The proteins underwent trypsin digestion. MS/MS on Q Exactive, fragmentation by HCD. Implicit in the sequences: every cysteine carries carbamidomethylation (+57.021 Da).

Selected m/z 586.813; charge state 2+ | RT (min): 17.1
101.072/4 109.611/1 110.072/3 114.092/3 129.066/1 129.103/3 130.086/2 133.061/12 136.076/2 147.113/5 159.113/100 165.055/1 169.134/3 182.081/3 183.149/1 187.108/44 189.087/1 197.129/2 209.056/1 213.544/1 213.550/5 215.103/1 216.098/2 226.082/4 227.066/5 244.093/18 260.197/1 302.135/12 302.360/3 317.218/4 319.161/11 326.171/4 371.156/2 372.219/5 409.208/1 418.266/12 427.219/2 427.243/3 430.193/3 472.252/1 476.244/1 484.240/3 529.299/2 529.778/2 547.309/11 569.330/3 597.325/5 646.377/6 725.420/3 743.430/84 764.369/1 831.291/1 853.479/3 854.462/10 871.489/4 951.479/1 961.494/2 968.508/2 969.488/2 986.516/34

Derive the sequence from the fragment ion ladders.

Taking the precursor at m/z 586.813 with its charge of 2+, we get a neutral mass of 1171.611 Da.

y ions in order from the C-terminus, measured from water plus a proton (19.018):
y1 147.113: +128.095 = K
y2 260.197: +113.084 = L/I
y3 317.218: +57.021 = G
y4 418.266: +101.048 = T
y5 547.309: +129.043 = tentatively E
y6 646.377: +99.068 = V
y7 743.430: +97.053 = P
y8 871.489: +128.059 = Q
y9 986.516: +115.027 = D
The whole peptide (MH+) lies 186.10 above the last y ion, matching a gap that may be S + V (this step gives no order)

b ladder, starting at 1.007 for a proton, read from the N-terminus:
b2 187.108: +186.101 = a gap that may be S + V (this step gives no order)
b3 302.135: +115.027 = D
b4 430.193: +128.058 = Q

Result: {186.101}DQPV{129.043}TGLK, incomplete where a mass is shown. Read L as L or I.

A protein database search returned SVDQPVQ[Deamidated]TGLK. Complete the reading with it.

186.101 Da is SV, whose residues add up to 186.100.
129.043 Da is Q[Deamidated], whose residues add up to 129.043.
The whole peptide comes to 1171.608 Da, against 1171.611 measured.

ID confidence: almost certain
Peaks accounted for: 101.072 = imm. Q, 129.103 = y1-H2O, 130.086 = y1-NH3, 147.113 = y1, 159.113 = a2, 169.134 = int. PV-CO, 187.108 = b2, 197.129 = int. PV, 215.103 = int. VD, 216.098 = int. DQ-CO, 244.093 = int. DQ, 260.197 = y2, 302.135 = b3, 317.218 = y3, 326.171 = int. PVQ[Deamidated], 372.219 = y7^2, 418.266 = y4, 427.219 = int. PVQ[Deamidated]T, 427.243 = y8-H2O^2, 430.193 = b4, 484.240 = int. PVQ[Deamidated]TG, 529.299 = y5-H2O, 547.309 = y5, 597.325 = int. PVQ[Deamidated]TGL, 646.377 = y6, 725.420 = y7-H2O, 743.430 = y7, 853.479 = y8-H2O, 854.462 = y8-NH3, 871.489 = y8, 968.508 = y9-H2O, 969.488 = y9-NH3, 986.516 = y9